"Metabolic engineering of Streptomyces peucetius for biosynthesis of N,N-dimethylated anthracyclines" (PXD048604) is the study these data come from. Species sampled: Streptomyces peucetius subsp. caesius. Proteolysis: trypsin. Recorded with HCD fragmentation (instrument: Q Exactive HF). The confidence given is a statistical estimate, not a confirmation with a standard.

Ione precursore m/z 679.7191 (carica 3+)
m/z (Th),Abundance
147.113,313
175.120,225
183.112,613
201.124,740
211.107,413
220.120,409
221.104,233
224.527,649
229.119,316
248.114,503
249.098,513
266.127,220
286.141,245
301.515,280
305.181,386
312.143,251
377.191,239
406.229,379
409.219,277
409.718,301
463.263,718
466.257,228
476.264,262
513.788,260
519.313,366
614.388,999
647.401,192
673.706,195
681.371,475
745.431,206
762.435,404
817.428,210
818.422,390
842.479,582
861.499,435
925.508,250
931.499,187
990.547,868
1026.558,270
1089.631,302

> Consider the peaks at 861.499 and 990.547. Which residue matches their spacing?
Difference 129.048, in line with glutamate (E) (residue mass 129.043).

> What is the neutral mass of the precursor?
Taking the proton mass 1.00728 off the m/z and then multiplying by 3 gives 2036.135 Da.

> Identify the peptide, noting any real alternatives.
  QHKVAVGDIVEVDKISTAK (secure)

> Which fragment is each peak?
147.113 [y1 +K]; 406.229 [y4 +STA]; 519.313 [y5 +I]; 647.401 [y6 +K]; 762.435 [y7 +D]; 861.499 [y8 +V]; 990.547 [y9 +E]; 1089.631 [y10 +V]; 266.127 [b2 +QH]; 201.124 [y2-NH3]; 248.114 [b2-H2O]; 249.098 [b2-NH3]; 377.191 [b3-NH3]; 476.264 [b4-NH3]; 817.428 [b8-H2O]; 818.422 [b8-NH3]; 409.219 [b8-H2O++]; 409.718 [b8-NH3++]; 931.499 [b9-NH3]; 466.257 [b9-NH3++]; 673.706 [parent-H2O+++]; 229.119 [int DI]; 286.141 [int GDI]

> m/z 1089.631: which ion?
What appears at m/z 1089.631 is y10, namely the last 10 residues (VEVDKISTAK), charge 1+.